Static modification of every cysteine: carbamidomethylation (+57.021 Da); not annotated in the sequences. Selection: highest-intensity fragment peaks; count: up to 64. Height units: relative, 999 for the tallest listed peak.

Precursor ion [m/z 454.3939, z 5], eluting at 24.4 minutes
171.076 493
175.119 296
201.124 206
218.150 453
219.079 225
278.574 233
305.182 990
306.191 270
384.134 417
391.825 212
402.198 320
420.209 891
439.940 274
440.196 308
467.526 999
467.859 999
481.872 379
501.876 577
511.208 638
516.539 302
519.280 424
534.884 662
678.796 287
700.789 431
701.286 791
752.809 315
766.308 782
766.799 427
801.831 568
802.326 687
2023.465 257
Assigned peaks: {"467.526": "b11+++", "467.859": "b11+++ iso1", "305.182": "y3", "420.209": "y4", "766.308": "b12++", "802.326": "b13++ iso1", "534.884": "b13+++", "511.208": "b12+++", "801.831": "b13++", "218.150": "y2", "700.789": "b11++", "519.280": "y5", "384.134": "b3", "402.198": "y4-H2O", "219.079": "a2", "201.124": "y2-NH3"}
Top hit: DMHACHEHRPEMAM(+15.99)VDSAK
Confidence in the match: 90%
Modified residues: oxidation on M14; Share of listed intensity explained: 64%; Backbone bonds with an ion: 8 of 18; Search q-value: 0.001; Protein: Isocitrate dehydrogenase [NADP] (icdA, Q1LGX5); Species: Cupriavidus metallidurans; Neutral mass: 2266.933 Da; Residues whose order the peaks leave open: D1-H3, A4-E11, A18-K19

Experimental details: The sample was obtained from Cupriavidus metallidurans CH34. Conditions of this sample: medium: Tris-buffered mineral salt medium with sodium gluconate. Digestion: trypsin. Fragmentation by HCD; spectra measured on Orbitrap Exploris 480.